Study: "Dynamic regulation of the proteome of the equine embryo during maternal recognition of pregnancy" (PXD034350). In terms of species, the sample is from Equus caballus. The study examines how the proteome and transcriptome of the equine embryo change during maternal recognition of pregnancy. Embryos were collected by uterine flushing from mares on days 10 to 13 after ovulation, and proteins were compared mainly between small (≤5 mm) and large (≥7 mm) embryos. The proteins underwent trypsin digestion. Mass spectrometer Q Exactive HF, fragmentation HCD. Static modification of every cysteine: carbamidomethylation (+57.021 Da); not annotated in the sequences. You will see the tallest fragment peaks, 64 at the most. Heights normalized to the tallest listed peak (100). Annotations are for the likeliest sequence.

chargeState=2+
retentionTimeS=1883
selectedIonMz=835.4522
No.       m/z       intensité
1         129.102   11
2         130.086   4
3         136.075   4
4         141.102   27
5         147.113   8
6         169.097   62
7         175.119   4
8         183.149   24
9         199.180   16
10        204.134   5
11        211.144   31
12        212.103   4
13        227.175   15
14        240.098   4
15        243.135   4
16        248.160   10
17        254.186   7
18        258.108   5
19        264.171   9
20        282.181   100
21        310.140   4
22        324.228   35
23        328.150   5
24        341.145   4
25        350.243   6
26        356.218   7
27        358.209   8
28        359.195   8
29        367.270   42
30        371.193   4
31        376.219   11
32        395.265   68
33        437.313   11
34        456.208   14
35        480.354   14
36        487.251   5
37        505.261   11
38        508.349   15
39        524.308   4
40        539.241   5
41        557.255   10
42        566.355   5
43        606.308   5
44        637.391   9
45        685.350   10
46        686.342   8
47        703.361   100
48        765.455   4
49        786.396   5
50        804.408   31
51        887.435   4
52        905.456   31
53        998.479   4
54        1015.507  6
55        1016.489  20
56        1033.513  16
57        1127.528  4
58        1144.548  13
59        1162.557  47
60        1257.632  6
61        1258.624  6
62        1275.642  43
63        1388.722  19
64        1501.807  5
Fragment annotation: 129.102 -> y(1)-H2O | 130.086 -> y(1)-NH3 | 141.102 -> a(2) | 147.113 -> y(1) | 169.097 -> b(2) | 183.149 -> PI-CO internal | 199.180 -> II-CO internal | 211.144 -> PI internal | 227.175 -> II internal | 240.098 -> EQ-H2O internal | 243.135 -> IE internal | 248.160 -> y(2) | 254.186 -> a(3) | 258.108 -> EQ internal | 264.171 -> b(3)-H2O | 282.181 -> b(3) | 310.140 -> PTE-H2O internal | 324.228 -> PII internal | 328.150 -> PTE internal | 356.218 -> IIE internal | 358.209 -> y(3)-H2O | 359.195 -> y(3)-NH3 | 367.270 -> a(4) | 371.193 -> IEQ internal | 376.219 -> y(3) | 395.265 -> b(4) | 437.313 -> PIII internal | 456.208 -> PTEQ internal | 480.354 -> a(5) | 487.251 -> y(4)-H2O | 505.261 -> y(4) | 508.349 -> b(5) | 557.255 -> PTEQT internal | 566.355 -> PIIIE internal | 606.308 -> y(5) | 637.391 -> b(6) | 685.350 -> y(6)-H2O | 703.361 -> y(6) | 765.455 -> b(7) | 786.396 -> y(7)-H2O | 804.408 -> y(7) | 905.456 -> y(8) | 1015.507 -> y(9)-H2O | 1016.489 -> y(9)-NH3 | 1033.513 -> y(9) | 1144.548 -> y(10)-H2O | 1162.557 -> y(10) | 1257.632 -> y(11)-H2O | 1258.624 -> y(11)-NH3 | 1275.642 -> y(11) | 1388.722 -> y(12) | 1501.807 -> y(13)
ID: APIIIEQTTPTEQTK
Match probability: 0.99
Formula: C73H124N18O26 | Error: -2.1 ppm | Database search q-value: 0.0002 | Species: Equus caballus | Residues the ladder does not order: A1-P2